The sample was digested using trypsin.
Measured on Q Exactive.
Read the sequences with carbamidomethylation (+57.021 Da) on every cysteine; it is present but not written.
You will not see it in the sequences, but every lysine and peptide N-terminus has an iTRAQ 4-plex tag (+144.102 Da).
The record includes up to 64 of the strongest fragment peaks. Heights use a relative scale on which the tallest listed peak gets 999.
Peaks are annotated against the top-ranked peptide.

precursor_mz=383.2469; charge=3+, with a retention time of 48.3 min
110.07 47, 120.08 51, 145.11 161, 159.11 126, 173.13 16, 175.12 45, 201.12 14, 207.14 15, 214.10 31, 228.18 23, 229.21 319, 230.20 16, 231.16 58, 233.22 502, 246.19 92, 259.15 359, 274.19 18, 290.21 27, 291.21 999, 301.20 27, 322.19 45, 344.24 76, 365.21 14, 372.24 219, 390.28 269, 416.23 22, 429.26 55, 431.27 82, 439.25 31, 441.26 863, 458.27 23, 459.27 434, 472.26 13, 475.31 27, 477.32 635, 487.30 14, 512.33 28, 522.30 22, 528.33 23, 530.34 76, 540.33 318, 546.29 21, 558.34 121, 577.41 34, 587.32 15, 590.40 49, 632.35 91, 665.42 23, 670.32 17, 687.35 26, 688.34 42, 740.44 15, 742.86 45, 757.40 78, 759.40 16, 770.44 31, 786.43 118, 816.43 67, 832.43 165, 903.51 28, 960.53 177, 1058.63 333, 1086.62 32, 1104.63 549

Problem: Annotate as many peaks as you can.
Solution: y1 +K (291.21), y2 +V (390.28), y3 +S (477.32), y4 +I (590.40), b1 +N (259.15), b2 +L (372.24), b3 +S (459.27), b4 +V (558.34), y1-NH3 (274.19), b3-H2O (441.26), b4-H2O (540.33), b6-H2O (740.44), a1 (231.16), a2 (344.24), a3 (431.27), a4 (530.34), internal-LS-CO (173.13), internal-LS (201.12), tag ion (145.11)

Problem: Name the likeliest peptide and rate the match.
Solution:
1. NLSVISVK (99%)

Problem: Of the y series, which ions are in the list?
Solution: y1, y2, y3 and y4.

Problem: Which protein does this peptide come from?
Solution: Transcriptional regulator (E8M63_06735, A0A1D3E9M0), residues 136 to 143.

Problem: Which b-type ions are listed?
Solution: b1, b2, b3 and b4.